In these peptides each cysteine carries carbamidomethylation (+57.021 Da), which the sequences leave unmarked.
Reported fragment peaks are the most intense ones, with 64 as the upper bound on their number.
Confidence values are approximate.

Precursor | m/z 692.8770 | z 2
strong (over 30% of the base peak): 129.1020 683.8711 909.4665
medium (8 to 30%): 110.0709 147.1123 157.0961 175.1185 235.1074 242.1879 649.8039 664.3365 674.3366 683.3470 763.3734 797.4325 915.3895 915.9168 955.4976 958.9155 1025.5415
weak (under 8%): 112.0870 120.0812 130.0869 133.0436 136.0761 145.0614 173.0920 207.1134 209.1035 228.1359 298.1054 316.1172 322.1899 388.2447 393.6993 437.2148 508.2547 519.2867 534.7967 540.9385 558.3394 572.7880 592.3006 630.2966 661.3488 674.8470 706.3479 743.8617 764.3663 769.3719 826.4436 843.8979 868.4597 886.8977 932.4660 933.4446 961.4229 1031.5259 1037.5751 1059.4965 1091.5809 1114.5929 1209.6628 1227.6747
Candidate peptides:
1. YALKPSSGSTVFK 90%
Molecular formula: C64H101N15O19
Theoretical neutral mass: 1383.7398 Da
Share of listed intensity explained: 38%
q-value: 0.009
Species: Mus musculus
Stretches of unproven order: Y1-A2, P5-V11
Labelled peaks:
  120.0812 immonium F
  129.1020 y1-H2O
  130.0869 y1-NH3
  136.0761 immonium Y
  147.1123 y1
  207.1134 a2
  235.1074 b2
  519.2867 y10++
  683.8711 precursor-H2O++
  909.4665 y9
  1037.5751 y10
  1091.5809 b11

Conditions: Species in the dataset: Homo sapiens and Mus musculus. Recorded for this sample: strain: C57BL/6; material: cerebellum; genotype: Sacs knockout; extract: whole tissue lysate (8 M urea); method: Orbitrap Exploris 480. Digested with trypsin. Fragmentation method: HCD.